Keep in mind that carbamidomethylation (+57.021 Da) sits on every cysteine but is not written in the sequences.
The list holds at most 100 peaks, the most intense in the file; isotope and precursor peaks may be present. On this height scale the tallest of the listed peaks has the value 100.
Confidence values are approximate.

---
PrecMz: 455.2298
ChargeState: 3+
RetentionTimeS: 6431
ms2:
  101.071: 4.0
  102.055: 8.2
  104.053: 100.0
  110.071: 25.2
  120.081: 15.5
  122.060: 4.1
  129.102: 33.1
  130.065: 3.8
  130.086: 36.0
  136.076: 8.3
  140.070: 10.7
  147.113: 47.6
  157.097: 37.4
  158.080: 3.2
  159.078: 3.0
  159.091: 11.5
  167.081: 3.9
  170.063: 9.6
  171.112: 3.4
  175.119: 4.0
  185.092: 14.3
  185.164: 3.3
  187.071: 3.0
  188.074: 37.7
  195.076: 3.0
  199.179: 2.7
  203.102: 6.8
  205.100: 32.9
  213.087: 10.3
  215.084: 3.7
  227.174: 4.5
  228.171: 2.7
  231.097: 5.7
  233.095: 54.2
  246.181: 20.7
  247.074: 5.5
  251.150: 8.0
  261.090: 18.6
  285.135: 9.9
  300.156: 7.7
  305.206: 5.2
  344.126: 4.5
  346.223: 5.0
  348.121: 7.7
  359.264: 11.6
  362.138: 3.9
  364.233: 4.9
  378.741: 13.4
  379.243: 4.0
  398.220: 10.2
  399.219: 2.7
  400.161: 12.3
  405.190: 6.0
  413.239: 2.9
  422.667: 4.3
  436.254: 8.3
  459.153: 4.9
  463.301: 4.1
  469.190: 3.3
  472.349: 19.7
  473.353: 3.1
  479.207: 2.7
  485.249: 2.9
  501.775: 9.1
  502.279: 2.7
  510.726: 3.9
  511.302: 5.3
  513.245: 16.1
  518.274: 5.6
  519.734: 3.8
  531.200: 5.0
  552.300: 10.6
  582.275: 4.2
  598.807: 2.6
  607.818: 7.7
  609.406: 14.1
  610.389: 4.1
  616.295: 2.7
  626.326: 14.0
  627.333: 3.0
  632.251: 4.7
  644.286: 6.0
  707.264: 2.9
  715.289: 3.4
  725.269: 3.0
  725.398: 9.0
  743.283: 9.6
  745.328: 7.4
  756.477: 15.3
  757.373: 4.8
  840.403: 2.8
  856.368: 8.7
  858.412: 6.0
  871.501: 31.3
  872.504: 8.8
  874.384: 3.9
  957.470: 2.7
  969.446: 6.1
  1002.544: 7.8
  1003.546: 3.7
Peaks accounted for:
147.11: y1 +K
246.18: y2 +V
359.26: y3 +L
472.35: y4 +L
609.41: y5 +H
305.21: y5++
756.48: y6 +F
378.74: y6++
871.50: y7 +D
436.25: y7++
1002.54: y8 +M
501.78: y8++
552.30: y9++ +T
261.09: b2 +ME
362.14: b3 +T
129.10: y1-H2O
130.09: y1-NH3
228.17: y2-H2O
607.82: y10-H2O++
344.13: b3-H2O
233.10: a2
199.18: int(LL-CO)
203.10: int(ET-CO)
213.09: int(ET-H2O)
227.17: int(LL)
231.10: int(ET)
247.07: int(MD)
251.15: int(HL)
285.14: int(FH)
348.12: int(TMD)
364.23: int(HLL)
398.22: int(FHL)
400.16: int(DFH)
463.30: int(HLLV)
511.30: int(FHLL)
513.25: int(DFHL)
531.20: int(MDFH)
102.06: Imm-E
104.05: Imm-M
110.07: Imm-H
120.08: Imm-F
379.24: y6++ isotope
473.35: y4 isotope
502.28: y8++ isotope
872.50: y7 isotope
1003.55: y8 isotope
ID: METMDFHLLVK
Estimated probability: 99%
Alternative assignments: n/a
Chemical formula: C61H98N14O17S2
Precursor mass error: -0.0 ppm
Cleavages seen: 9 of 10
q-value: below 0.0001
Observed mass: 1362.668 Da
Order taken from the database: M1-E2

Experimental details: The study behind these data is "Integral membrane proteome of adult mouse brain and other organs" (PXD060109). Sample: Mus musculus. The sample: genotype: wild type; material: kidney; extract: integral membrane fraction (carbonate-extracted); time: adult. Proteins were subjected to digestion with trypsin.